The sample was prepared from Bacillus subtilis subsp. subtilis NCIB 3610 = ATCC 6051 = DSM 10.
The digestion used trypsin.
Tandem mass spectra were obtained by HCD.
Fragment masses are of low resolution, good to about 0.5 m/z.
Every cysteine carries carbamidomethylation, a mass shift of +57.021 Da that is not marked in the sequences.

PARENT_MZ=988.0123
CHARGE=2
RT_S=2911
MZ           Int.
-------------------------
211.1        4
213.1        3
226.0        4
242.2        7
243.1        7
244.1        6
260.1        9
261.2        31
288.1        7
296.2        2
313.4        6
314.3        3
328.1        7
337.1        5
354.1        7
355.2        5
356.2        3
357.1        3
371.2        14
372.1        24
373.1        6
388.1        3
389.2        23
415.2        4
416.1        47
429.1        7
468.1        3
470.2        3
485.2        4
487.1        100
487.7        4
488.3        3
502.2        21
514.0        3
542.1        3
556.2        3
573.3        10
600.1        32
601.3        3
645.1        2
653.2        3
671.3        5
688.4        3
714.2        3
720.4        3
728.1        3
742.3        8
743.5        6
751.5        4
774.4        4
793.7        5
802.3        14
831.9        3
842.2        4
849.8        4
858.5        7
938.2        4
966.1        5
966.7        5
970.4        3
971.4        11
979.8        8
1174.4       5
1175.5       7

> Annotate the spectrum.
242.2 (y2-H2O), 243.1 (y2-NH3), 260.1 (y2), 296.2 (b3-H2O), 429.1 (b4), 470.2 (y4-NH3), 487.1 (y4 or y8++), 542.1 (b5), 600.1 (y5), 601.3 (y5 iso1), 653.2 (b6-H2O), 671.3 (b6), 714.2 (a7), 742.3 (b7), 802.3 (b14++)

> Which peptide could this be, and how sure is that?
TPDDLEAFNRESLNLLK
Match confidence: firm, 99%

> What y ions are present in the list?
y2 and y5.

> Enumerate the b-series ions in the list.
b4, b5, b6, b7 and b14.